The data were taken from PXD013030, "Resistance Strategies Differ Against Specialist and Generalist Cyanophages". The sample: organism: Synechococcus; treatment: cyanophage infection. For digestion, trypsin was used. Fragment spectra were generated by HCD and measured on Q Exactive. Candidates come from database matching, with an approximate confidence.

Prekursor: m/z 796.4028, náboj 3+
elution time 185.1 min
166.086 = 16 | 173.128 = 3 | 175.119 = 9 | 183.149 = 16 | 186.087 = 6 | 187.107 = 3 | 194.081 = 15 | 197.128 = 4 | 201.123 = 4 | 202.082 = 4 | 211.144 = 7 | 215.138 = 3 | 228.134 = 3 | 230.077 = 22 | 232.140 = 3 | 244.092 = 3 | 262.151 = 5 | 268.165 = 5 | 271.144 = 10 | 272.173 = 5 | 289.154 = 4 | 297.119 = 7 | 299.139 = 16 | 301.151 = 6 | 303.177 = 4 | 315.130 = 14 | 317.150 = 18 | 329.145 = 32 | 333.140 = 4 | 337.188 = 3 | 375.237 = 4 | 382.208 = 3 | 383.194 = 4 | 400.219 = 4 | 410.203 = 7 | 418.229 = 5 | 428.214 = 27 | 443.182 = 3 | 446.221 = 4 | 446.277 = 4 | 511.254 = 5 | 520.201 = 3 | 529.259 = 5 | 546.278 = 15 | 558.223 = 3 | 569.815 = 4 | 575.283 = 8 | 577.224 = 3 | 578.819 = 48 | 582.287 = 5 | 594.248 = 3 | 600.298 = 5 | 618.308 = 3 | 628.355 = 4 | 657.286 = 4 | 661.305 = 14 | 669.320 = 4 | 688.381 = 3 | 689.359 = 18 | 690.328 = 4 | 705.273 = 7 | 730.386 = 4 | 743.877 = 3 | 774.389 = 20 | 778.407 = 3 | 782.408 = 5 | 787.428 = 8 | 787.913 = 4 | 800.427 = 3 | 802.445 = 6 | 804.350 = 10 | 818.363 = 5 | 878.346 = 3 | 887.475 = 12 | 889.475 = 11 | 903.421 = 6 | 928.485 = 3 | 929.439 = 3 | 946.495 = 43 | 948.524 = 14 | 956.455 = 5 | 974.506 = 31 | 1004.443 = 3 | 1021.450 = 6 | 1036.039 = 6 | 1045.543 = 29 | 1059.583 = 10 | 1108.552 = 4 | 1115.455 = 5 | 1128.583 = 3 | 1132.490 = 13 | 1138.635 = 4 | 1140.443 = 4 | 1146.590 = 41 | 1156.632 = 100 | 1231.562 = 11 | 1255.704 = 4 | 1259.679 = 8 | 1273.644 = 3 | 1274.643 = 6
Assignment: [Carbamidomethyl]-GDVVFDQEGQVPLGSINEAISR, low, 60%; else GD[Carbamidomethyl]VVFDQEGQVPLGSINEAISR, very low, 10%
Positional isomers that this scan does not fully resolve.
Measured neutral mass: 2386.187 Da
Assignments (top candidate):
* 175.119 = y1 +R
* 262.151 = y2 +S
* 375.237 = y3 +I
* 689.359 = y6 +NEA
* 802.445 = y7 +I
* 889.475 = y8 +S
* 946.495 = y9 +G
* 1059.583 = y10 +L
* 1156.632 = y11 +P
* 578.819 = y11^2+
* 1255.704 = y12 +V
* 628.355 = y12^2+
* 230.077 = b2 +[Carbamidomethyl]-GD
* 329.145 = b3 +V
* 428.214 = b4 +V
* 575.283 = b5 +F
* 818.363 = b7 +DQ
* 1132.490 = b10 +EGQ
* 1231.562 = b11 +V
* 928.485 = y9-H2O
* 569.815 = y11-H2O^2+
* 410.203 = b4-H2O
* 1115.455 = b10-NH3
* 202.082 = a2
* 301.151 = a3
* 400.219 = a4
* 173.128 = SI-CO internal
* 183.149 = PL-CO internal
* 186.087 = GQ internal
* 197.128 = VP internal
* 201.123 = SI internal
* 211.144 = PL internal
* 228.134 = QV internal
* 244.092 = DQ internal
* 268.165 = PLG internal
* 297.119 = QEG-H2O internal
* 315.130 = QEG internal
* 382.208 = GQVP internal
* 520.201 = FDQE internal